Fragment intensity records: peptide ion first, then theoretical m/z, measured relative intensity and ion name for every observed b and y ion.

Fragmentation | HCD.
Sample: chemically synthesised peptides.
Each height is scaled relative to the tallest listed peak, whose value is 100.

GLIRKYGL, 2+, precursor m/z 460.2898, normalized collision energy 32
132.102:43 (y1);171.113:27 (b2);189.123:45 (y2);284.197:3 (b3);318.695:6 (y5^2+)
352.187:10 (y3);366.232:47 (b6^2+);375.237:41 (y6^2+);394.742:30 (b7^2+);431.779:24 (y7^2+)
440.298:22 (b4);480.282:15 (y4);568.393:78 (b5);636.383:61 (y5);731.456:45 (b6)
749.467:100 (y6);788.478:22 (b7)

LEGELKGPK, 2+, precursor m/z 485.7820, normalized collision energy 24
147.113:4 (y1);243.134:47 (b2);244.166:6 (y2);300.155:4 (b3);301.187:10 (y3)
364.719:14 (y7^2+);429.240:16 (y8^2+);542.282:2 (b5);542.366:10 (y5);671.409:4 (y6)
727.398:4 (b7);728.430:100 (y7);857.473:24 (y8)

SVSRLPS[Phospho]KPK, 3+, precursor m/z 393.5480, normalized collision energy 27
147.113:22 (y1);187.108:83 (b2);215.624:6 (b4^2+);244.166:95 (y2);272.166:3 (b5^2+)
318.659:5 (y5^2+);372.261:4 (y3);430.241:17 (b4);453.252:4 (y7^2+);496.768:100 (y8^2+)
543.325:12 (b5);546.302:8 (y9^2+)

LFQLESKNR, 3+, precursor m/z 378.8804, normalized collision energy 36
175.119:38 (y1);209.132:2 (y3^2+);252.648:14 (y4^2+);261.160:5 (b2);289.162:33 (y2)
317.169:2 (y5^2+);373.711:6 (y6^2+);389.218:4 (b3);417.257:22 (y3);504.289:87 (y4)
633.331:100 (y5);746.416:83 (y6);874.474:6 (y7)

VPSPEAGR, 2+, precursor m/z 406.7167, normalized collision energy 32
175.119:23 (y1);197.128:8 (b2);265.140:37 (y5^2+);284.160:3 (b3);303.178:22 (y3)
308.656:5 (y6^2+);357.182:15 (y7^2+);432.220:14 (y4);529.273:100 (y5);616.305:60 (y6)
713.358:27 (y7)

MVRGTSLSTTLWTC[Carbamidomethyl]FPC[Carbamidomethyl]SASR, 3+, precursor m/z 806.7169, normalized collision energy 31
175.119:20 (y1);262.151:4 (y2);333.188:4 (y3);339.155:22 (y6^2+);373.205:4 (b7^2+)
387.217:5 (b3);412.690:3 (y7^2+);420.220:13 (y4);545.286:4 (b5);574.311:4 (b11^2+)
580.251:12 (y5);632.318:6 (b6);667.350:11 (b12^2+);677.304:100 (y6);745.403:19 (b7)
824.372:40 (y7);832.435:15 (b8);933.482:10 (b9);984.403:60 (y8);1034.530:22 (b10)
1079.000:5 (b19^2+);1085.450:67 (y9);1147.614:42 (b11);1271.530:36 (y10);1333.693:5 (b12)
1384.614:10 (y11)

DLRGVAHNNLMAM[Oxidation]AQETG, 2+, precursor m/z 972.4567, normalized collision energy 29
177.087:15 (y2);306.130:10 (y3);385.219:15 (b3);434.188:15 (y4);489.249:40 (b9^2+)
505.225:15 (y5);541.309:35 (b5);545.791:75 (b10^2+);611.311:40 (b11^2+);612.346:55 (b6)
646.830:100 (b12^2+);720.348:95 (b13^2+);723.298:10 (y7);749.405:55 (b7);755.866:65 (b14^2+)
819.896:65 (b15^2+);858.401:10 (y16^2+);863.448:40 (b8);884.417:75 (b16^2+);914.943:20 (y17^2+)
934.941:15 (b17^2+);977.491:25 (b9);1090.575:50 (b10);1221.616:50 (b11);1292.653:35 (b12)
1439.688:10 (b13)

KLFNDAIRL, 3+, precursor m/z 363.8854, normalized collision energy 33
132.102:6 (y1);242.186:6 (b2);288.203:55 (y2);389.255:7 (b3);401.287:65 (y3)
472.324:100 (y4);503.298:3 (b4);587.351:4 (y5);618.325:11 (b5)

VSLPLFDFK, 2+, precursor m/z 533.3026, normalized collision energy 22
187.108:16 (b2);294.181:6 (y2);300.192:6 (b3);383.710:21 (y6^2+);409.208:1 (y3)
440.252:33 (y7^2+);556.277:2 (y4);669.361:3 (y5);766.413:100 (y6);772.424:1 (b7)
879.497:16 (y7);966.529:15 (y8)